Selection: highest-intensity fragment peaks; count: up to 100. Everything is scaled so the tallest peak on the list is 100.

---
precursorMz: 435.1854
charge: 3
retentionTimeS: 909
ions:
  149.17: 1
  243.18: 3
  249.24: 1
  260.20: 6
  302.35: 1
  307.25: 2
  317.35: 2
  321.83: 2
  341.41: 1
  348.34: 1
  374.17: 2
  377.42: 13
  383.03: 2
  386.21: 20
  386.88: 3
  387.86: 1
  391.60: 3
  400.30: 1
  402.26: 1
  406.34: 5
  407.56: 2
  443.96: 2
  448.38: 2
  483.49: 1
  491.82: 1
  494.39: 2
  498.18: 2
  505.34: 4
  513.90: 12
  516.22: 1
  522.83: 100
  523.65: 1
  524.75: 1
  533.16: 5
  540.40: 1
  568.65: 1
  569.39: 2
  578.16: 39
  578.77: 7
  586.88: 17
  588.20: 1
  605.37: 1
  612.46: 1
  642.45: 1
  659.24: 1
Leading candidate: MQGTDEHVVC(cam)K
Certainty: 99%
Lower-ranked matches: -
PTMs: carbamidomethylation on C10 | Formula: C52H86N16O19S2 | Precursor mass error: -27.0 ppm | Matched intensity: 67% | Protein match: Immunoglobulin heavy constant mu (IGHM, P01871) | Residues: 79-89 | Taxon: Homo sapiens | Measured neutral mass: 1302.534 Da | Specificity: one end was not made by the enzyme
Fragment matches: b2-NH3 (243.18) | b2 (260.20) | y2 (307.25) | y5(2+) (321.83) | y6-H2O(2+) (377.42) | y6(2+) (386.21) | y3 (406.34) | y4 (505.34) | y9-H2O(2+) (513.90) | y9(2+) (522.83) | b5 (533.16) | y10(2+) (586.88)

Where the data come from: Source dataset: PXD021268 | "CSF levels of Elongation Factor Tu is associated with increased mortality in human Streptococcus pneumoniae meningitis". The specimen is from Homo sapiens. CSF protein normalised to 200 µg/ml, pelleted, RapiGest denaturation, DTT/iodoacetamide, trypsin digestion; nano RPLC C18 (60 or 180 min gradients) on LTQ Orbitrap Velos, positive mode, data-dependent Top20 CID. Sample details: material: cerebrospinal fluid; clinical group: pneumococcal meningitis; time: hospital admission, before antibiotics. Digest: trypsin. The fragments were produced by CID. Fragment tolerance: 0.5 m/z.